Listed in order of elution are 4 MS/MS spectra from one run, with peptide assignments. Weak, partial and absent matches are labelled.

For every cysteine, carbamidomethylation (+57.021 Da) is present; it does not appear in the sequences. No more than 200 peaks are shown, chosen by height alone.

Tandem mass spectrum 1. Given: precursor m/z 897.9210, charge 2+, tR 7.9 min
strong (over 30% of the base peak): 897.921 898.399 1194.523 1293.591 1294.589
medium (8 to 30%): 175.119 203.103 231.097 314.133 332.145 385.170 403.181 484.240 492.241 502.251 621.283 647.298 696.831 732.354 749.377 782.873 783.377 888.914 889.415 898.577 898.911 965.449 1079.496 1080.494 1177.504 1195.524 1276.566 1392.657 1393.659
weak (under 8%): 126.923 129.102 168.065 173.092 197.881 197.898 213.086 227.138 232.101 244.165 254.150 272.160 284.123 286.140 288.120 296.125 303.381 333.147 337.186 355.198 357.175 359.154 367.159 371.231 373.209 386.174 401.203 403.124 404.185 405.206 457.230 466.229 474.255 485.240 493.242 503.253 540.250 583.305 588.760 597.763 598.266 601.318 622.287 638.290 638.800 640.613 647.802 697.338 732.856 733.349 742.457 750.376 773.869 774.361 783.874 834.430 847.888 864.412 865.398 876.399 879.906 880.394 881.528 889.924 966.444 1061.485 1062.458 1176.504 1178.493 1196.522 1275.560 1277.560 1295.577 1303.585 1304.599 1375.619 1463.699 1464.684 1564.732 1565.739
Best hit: TETAVVDNTDKESTER, 0.99
Mods: none; Precursor error: -0.3 ppm; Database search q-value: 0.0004; Observed mass: 1793.827 Da; Order not fixed by the main ion series: T1-E2, T14-E15
Annotated peaks: 175.119 y1, 405.206 y3, 492.241 y4, 621.283 y5, 749.377 y6, 864.412 y7, 965.449 y8, 1079.496 y9, 540.250 y9^2+, 1194.523 y10, 597.763 y10^2+, 1293.591 y11, 647.298 y11^2+, 1392.657 y12, 696.831 y12^2+, 1463.699 y13, 732.354 y13^2+, 1564.732 y14, 782.873 y14^2+, 231.097 b2, 332.145 b3, 403.181 b4, 502.251 b5, 601.318 b6, 1303.585 b12, 1061.485 y9-H2O, 1062.458 y9-NH3, 1176.504 y10-H2O, 1177.504 y10-NH3, 588.760 y10-H2O^2+, 1276.566 y11-NH3, 638.290 y11-H2O^2+, 1375.619 y12-NH3, 773.869 y14-H2O^2+, 774.361 y14-NH3^2+, 213.086 b2-H2O, 314.133 b3-H2O, 385.170 b4-H2O, 484.240 b5-H2O, 583.305 b6-H2O, 203.103 a2, 474.255 a5, 888.914 precursor-H2O^2+, 889.415 precursor-NH3^2+, 897.921 precursor^2+, 173.092 TA internal, 254.150 TAV-H2O internal, 272.160 TAV internal, 371.231 TAVV internal, 401.203 ETAV internal, 232.101 b2 13C, 333.147 b3 13C, 386.174 b4-H2O 13C, 404.185 b4 13C, 485.240 b5-H2O 13C, 493.242 y4 13C, 503.253 b5 13C, 598.266 y10^2+ 13C, 622.287 y5 13C, 647.802 y11^2+ 13C, 697.338 y12^2+ 13C, 732.856 y13^2+ 13C, 750.376 y6 13C, 783.377 y14^2+ 13C, 783.874 y14^2+ 13C2, 889.924 precursor-NH3^2+ 13C, 966.444 y8 13C, 1080.494 y9 13C, 1195.524 y10 13C, 1196.522 y10 13C2, 1277.560 y11-NH3 13C, 1294.589 y11 13C, 1304.599 b12 13C, 1393.659 y12 13C, 1565.739 y14 13C

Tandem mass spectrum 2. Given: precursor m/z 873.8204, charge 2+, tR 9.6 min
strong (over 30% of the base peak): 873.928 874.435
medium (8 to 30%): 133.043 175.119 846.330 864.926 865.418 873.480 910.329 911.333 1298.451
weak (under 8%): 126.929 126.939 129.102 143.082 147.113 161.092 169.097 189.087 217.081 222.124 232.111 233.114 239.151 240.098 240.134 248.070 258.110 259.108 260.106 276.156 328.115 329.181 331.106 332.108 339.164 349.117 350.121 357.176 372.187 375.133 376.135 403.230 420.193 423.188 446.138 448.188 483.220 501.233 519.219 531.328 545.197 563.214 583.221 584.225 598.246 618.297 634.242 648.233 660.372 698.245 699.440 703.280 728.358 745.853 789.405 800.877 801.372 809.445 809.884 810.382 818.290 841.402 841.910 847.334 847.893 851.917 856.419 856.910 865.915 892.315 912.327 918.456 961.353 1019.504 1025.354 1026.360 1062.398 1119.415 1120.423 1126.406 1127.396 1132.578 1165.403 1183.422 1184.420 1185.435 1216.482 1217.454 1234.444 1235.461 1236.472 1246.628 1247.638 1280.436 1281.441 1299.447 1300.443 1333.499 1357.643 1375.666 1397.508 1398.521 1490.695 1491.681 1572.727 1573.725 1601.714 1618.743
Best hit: TSCVN(+0.98)GTDPDDCM(+15.99)EK as its M+1 isotope, 0.90
Mods: deamidation on N5 and oxidation on M13; Observed mass: 1745.626 Da (M+1 peak); Order not fixed by the main ion series: T1-S2, P9-D10
Annotated peaks: 147.113 y1, 276.156 y2, 423.188 y3, 583.221 y4, 698.245 y5, 910.329 y7, 1025.354 y8, 1126.406 y9, 1183.422 y10, 1298.451 y11, 1397.508 y12, 189.087 b2, 349.117 b3, 448.188 b4, 563.214 b5, 129.102 y1-H2O, 519.219 y4-CH4SO, 846.330 y7-CH4SO, 892.315 y7-H2O, 961.353 y8-CH4SO, 1062.398 y9-CH4SO, 1165.403 y10-H2O, 1234.444 y11-CH4SO, 1280.436 y11-H2O, 331.106 b3-H2O, 545.197 b5-H2O, 703.280 b7-H2O, 818.290 b8-H2O, 161.092 a2, 420.193 a4, 328.115 DPD internal, 375.133 CVN(+0.98) internal, 133.043 imm(C(cam)), 332.108 b3-H2O 13C, 350.121 b3 13C, 376.135 CVN(+0.98) internal 13C, 584.225 y4 13C, 847.334 y7-CH4SO 13C, 911.333 y7 13C, 1026.360 y8 13C, 1184.420 y10 13C, 1281.441 y11-H2O 13C, 1299.447 y11 13C, 1300.443 y11 13C2, 1398.521 y12 13C

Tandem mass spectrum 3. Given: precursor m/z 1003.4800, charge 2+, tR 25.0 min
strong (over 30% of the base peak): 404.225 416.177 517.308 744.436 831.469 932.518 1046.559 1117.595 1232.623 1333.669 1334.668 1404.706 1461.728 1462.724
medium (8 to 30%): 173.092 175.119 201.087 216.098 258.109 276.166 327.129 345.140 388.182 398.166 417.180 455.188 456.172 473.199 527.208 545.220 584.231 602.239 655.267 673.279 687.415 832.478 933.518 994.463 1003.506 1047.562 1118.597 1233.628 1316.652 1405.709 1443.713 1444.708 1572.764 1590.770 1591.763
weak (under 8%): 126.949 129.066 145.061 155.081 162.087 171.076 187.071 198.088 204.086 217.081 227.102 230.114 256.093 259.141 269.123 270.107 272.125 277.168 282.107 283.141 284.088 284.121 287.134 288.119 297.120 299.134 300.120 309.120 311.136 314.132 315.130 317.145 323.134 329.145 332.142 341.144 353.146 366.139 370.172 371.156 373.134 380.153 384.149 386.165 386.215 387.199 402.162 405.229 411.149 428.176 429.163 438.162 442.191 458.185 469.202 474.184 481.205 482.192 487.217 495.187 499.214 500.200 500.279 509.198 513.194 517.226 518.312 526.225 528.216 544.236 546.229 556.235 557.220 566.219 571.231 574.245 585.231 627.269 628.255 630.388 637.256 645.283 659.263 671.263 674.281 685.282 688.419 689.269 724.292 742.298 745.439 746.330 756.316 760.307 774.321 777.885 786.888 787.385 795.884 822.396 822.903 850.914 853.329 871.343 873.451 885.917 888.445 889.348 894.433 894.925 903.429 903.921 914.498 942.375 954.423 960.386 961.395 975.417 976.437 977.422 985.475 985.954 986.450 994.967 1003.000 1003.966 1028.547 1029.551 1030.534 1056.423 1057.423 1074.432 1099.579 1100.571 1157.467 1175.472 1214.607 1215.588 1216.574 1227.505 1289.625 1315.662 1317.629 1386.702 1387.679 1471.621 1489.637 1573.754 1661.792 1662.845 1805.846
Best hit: AESGAEGATDANTSGGILQTR, 0.75
Observed mass: 2004.945 Da
Annotated peaks: 175.119 y1, 276.166 y2, 404.225 y3, 517.308 y4, 630.388 y5, 687.415 y6, 744.436 y7, 831.469 y8, 932.518 y9, 1046.559 y10, 1117.595 y11, 1232.623 y12, 1333.669 y13, 1404.706 y14, 1461.728 y15, 1590.770 y16, 795.884 y16^2+, 1661.792 y17, 1805.846 y19, 903.429 y19^2+, 201.087 b2, 288.119 b3, 345.140 b4, 416.177 b5, 545.220 b6, 602.239 b7, 673.279 b8, 774.321 b9, 889.348 b10, 960.386 b11, 1074.432 b12, 1175.472 b13, 1489.637 b17, 259.141 y2-NH3, 386.215 y3-H2O, 387.199 y3-NH3, 500.279 y4-NH3, 914.498 y9-H2O, 1028.547 y10-H2O, 1099.579 y11-H2O, 1100.571 y11-NH3, 1214.607 y12-H2O, 1215.588 y12-NH3, 1315.662 y13-H2O, 1316.652 y13-NH3, 1386.702 y14-H2O, 1387.679 y14-NH3, 1443.713 y15-H2O, 1572.764 y16-H2O, 786.888 y16-H2O^2+, 822.396 y17-H2O^2+, 850.914 y18-H2O^2+, 894.433 y19-H2O^2+, 270.107 b3-H2O, 327.129 b4-H2O, 398.166 b5-H2O, 527.208 b6-H2O, 584.231 b7-H2O, 655.267 b8-H2O, 756.316 b9-H2O, 871.343 b10-H2O, 942.375 b11-H2O, 1056.423 b12-H2O, 1157.467 b13-H2O, 1471.621 b17-H2O, 173.092 a2, 317.145 a4, 388.182 a5, 517.226 a6, 574.245 a7, 645.283 a8, 746.330 a9, 994.463 precursor-H2O^2+, 129.066 GA internal, 145.061 SG internal, 187.071 EG internal, 198.088 NT-H2O internal, 216.098 NT internal, 217.081 ES internal, 230.114 QT internal, 258.109 GAE internal, 269.123 ANT-H2O internal, 287.134 ANT internal, 315.130 GAEG internal, 329.145 AEGA internal, 402.162 TDAN internal, 277.168 y2 13C, 405.229 y3 13C, 417.180 b5 13C, 518.312 y4 13C, 528.216 b6-H2O 13C, 546.229 b6 13C, 585.231 b7-H2O 13C, 674.281 b8 13C, 688.419 y6 13C, 745.439 y7 13C, 787.385 y16-H2O^2+ 13C, 822.903 y17-H2O^2+ 13C, 832.478 y8 13C, 933.518 y9 13C, 961.395 b11 13C, 994.967 precursor-H2O^2+ 13C, 1047.562 y10 13C, 1057.423 b12-H2O 13C, 1118.597 y11 13C, 1233.628 y12 13C, 1334.668 y13 13C, 1405.709 y14 13C, 1444.708 y15-H2O 13C, 1462.724 y15 13C, 1591.763 y16 13C

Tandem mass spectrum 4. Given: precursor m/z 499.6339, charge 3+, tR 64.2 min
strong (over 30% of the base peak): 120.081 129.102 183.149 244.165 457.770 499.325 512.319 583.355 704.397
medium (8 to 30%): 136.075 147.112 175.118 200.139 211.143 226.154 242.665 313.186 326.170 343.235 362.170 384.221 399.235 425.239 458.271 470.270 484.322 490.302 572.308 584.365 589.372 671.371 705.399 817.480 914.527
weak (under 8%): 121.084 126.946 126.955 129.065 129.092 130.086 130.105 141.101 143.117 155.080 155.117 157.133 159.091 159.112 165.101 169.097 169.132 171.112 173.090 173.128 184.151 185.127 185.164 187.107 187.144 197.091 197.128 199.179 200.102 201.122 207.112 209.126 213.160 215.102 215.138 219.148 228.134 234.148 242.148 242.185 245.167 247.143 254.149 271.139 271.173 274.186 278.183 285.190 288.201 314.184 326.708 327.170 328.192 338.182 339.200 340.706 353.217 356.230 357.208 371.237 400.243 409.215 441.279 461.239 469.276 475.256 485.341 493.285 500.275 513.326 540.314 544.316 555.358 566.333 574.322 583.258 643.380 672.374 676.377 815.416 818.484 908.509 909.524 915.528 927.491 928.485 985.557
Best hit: AKAGAIAPLDVFVPK, 0.99
Mods: none; Precursor error: +2.4 ppm; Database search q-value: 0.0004; Observed mass: 1495.880 Da; Order not fixed by the main ion series: A1-K2
Annotated peaks: 147.112 y1, 244.165 y2, 343.235 y3, 490.302 y4, 589.372 y5, 704.397 y6, 817.480 y7, 914.527 y8, 457.770 y8^2+, 985.557 y9, 493.285 y9^2+, 200.139 b2, 271.173 b3, 328.192 b4, 399.235 b5, 512.319 b6, 583.355 b7, 340.706 b8^2+, 908.509 b10, 129.102 y1-H2O, 130.086 y1-NH3, 226.154 y2-H2O, 254.149 b3-NH3, 566.333 b7-NH3, 371.237 a5, 484.322 a6, 555.358 a7, 129.065 AG internal, 141.101 AP-CO internal, 157.133 AI-CO internal, 169.097 AP internal, 169.132 VP-CO internal, 183.149 PL-CO internal, 185.127 AI internal, 187.107 DV-CO internal, 197.128 VP internal, 200.102 AGA internal, 211.143 PL internal, 215.102 DV internal, 219.148 VF-CO internal, 242.148 GAI internal, 247.143 VF internal, 313.186 AGAI internal, 326.170 PLD internal, 353.217 AIAP internal, 362.170 DVF internal, 425.239 PLDV internal, 461.239 DVFV internal, 475.256 LDVF internal, 572.308 PLDVF internal, 671.371 PLDVFV internal, 120.081 imm(F), 121.084 imm(F) 13C, 130.105 y1-H2O 13C, 184.151 PL-CO internal 13C, 245.167 y2 13C, 327.170 PLD internal 13C, 458.271 y8^2+ 13C, 513.326 b6 13C, 672.374 PLDVFV internal 13C, 705.399 y6 13C, 818.484 y7 13C, 915.528 y8 13C

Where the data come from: The protease here was trypsin. Fragmentation = HCD.